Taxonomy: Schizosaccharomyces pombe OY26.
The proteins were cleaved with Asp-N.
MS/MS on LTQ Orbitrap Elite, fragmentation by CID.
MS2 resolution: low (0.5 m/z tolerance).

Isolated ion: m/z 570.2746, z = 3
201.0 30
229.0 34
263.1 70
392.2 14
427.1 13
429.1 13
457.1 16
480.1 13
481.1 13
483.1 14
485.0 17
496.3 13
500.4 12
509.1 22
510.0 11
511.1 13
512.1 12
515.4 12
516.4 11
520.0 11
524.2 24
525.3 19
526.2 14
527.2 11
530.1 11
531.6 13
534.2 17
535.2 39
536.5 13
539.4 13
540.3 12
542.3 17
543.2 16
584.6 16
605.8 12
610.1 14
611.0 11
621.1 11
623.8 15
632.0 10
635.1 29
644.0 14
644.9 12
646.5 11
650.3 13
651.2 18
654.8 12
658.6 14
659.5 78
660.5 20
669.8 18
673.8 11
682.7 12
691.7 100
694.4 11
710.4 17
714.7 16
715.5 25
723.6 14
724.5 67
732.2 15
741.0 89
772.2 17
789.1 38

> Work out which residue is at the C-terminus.
Phenylalanine, F.

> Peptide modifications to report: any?
Modified: yes (oxidation on M12).

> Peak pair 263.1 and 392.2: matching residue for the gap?
Measured gap 129.1 versus residue mass 129.0: a match to glutamate (E).

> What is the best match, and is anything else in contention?
#1 DLVTEAVEKANM[Oxidation]EPF: 0.99

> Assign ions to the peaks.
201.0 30 a2
229.0 34 b2
263.1 70 y2
392.2 14 y3
427.1 13 n/a
429.1 13 b4 or b8++
457.1 16 n/a
480.1 13 n/a
481.1 13 n/a
483.1 14 n/a
485.0 17 n/a
496.3 13 n/a
500.4 12 n/a
509.1 22 n/a
510.0 11 n/a
511.1 13 n/a
512.1 12 n/a
515.4 12 n/a
516.4 11 n/a
520.0 11 n/a
524.2 24 n/a
525.3 19 n/a
526.2 14 n/a
527.2 11 n/a
530.1 11 n/a
531.6 13 n/a
534.2 17 n/a
535.2 39 n/a
536.5 13 n/a
539.4 13 n/a
540.3 12 n/a
542.3 17 n/a
543.2 16 n/a
584.6 16 n/a
605.8 12 n/a
610.1 14 n/a
611.0 11 n/a
621.1 11 n/a
623.8 15 n/a
632.0 10 n/a
635.1 29 n/a
644.0 14 n/a
644.9 12 n/a
646.5 11 n/a
650.3 13 n/a
651.2 18 n/a
654.8 12 n/a
658.6 14 n/a
659.5 78 b12++
660.5 20 n/a
669.8 18 n/a
673.8 11 n/a
682.7 12 n/a
691.7 100 y12++
694.4 11 n/a
710.4 17 n/a
714.7 16 n/a
715.5 25 n/a
723.6 14 n/a
724.5 67 n/a
732.2 15 n/a
741.0 89 y13++
772.2 17 n/a
789.1 38 n/a

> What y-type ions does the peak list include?
y2, y3, y12 and y13.

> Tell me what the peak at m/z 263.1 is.
It is y2 at m/z 263.1: the last 2 residues (PF), charge 1+.

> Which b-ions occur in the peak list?
b2 and b12.

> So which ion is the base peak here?
m/z 691.7 is due to y12++, that is, the last 12 residues (TEAVEKANMEPF), charge 2+.